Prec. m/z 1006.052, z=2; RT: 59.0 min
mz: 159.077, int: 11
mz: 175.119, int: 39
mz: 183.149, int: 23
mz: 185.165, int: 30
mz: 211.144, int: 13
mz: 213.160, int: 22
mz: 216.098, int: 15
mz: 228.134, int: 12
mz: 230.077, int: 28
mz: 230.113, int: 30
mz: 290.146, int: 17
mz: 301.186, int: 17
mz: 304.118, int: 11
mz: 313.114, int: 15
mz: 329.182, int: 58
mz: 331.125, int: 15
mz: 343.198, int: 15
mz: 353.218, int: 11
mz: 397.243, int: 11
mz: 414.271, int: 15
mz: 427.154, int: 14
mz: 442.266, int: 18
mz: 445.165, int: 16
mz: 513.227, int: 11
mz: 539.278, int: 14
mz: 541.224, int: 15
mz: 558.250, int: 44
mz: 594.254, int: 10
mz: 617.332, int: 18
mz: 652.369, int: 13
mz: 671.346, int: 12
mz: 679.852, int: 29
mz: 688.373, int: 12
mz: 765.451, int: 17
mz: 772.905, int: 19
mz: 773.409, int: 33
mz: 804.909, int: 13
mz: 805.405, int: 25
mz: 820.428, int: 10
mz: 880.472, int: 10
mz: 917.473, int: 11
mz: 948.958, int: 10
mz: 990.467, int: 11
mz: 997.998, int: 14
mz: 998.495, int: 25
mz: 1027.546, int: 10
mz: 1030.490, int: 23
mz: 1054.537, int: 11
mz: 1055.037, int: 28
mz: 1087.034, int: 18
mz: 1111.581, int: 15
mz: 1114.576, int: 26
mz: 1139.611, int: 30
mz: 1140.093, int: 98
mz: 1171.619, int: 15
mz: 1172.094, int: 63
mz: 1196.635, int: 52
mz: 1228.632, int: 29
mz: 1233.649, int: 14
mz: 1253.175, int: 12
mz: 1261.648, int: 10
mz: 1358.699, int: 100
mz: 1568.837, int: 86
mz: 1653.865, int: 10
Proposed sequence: VTKGGPLPFSFDILSSAFK, secure
PTMs: none
Theoretical neutral mass: 2010.0826 Da
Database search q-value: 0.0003
Residues whose order the peaks leave open: V1-G5, P6-L7, S15-K19
Fragment annotation:
539.278	y5
652.369	y6
765.451	y7
880.472	y8
1027.546	y9
1114.576	y10
1261.648	y11
1358.699	y12
679.852	y12²⁺
1568.837	y14
671.346	y12-NH3²⁺
1228.632	b12-H2O
594.254	int. PFSFD

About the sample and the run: This one is from Pocillopora acuta. Conditions of this sample: material: whole larvae (pool of 10); time: stage 4 settler. Proteins were proteolysed with trypsin. The instrument in this experiment was Q Exactive HF; ions were fragmented by HCD.